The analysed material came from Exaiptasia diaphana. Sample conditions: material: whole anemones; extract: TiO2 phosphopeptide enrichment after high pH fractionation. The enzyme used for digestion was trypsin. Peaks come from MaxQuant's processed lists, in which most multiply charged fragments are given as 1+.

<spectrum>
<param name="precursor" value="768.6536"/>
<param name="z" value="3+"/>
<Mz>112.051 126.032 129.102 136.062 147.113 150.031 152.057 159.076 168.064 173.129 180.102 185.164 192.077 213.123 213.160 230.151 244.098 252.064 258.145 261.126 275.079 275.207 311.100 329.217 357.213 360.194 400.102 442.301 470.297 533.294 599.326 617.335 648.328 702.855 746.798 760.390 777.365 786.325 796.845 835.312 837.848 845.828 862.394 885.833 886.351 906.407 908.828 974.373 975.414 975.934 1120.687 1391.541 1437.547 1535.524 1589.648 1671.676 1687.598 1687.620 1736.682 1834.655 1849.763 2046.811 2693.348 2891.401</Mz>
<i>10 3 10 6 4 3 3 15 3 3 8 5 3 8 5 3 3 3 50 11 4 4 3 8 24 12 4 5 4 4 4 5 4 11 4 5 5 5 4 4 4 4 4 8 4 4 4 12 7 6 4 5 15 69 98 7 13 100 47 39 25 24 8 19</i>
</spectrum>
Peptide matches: {"TGVVIM(ox)PTGES(ph)DDEEDEEKK": "very likely", "TGVVIM(ox)PT(ph)GESDDEEDEEKK": "long shot"}
Same sequence; the site is what is uncertain.
Calculated mass: 2302.9400 Da; Neutral mass: 2302.939 Da; Termini: one end was not made by the enzyme; Stretches of unproven order: T1-G2, P7-D13, E15-D16
Assigned peaks under the best match: y(14) = 1687.620, y(14)-H3PO4 = 1589.648, b(3) = 258.145, y(15)-H3PO4 = 1736.682, y(15) = 1834.655, y(16)-H3PO4 = 1849.763, b(4) = 357.213, y(17) = 2046.811, b(2) = 159.076, int. VIM(ox) = 360.194, y(16) 2+ = 974.373, int. IM(ox) = 261.126, y(1)-H2O = 129.102, a(4) = 329.217, a(5) = 442.301, y(12)-H3PO4 = 1391.541, int. VI-CO = 185.164, b(6) = 617.335, y(6) = 777.365, int. VI = 213.160, y(7) = 906.407, y(2) = 275.207, b(5) = 470.297, y(15)-H2O 2+ = 908.828, y(14)-H2O 2+ = 835.312, y(13)-H3PO4 2+ = 746.798, y(4) = 533.294, b(6)-H2O = 599.326, y(1) = 147.113, a(3) = 230.151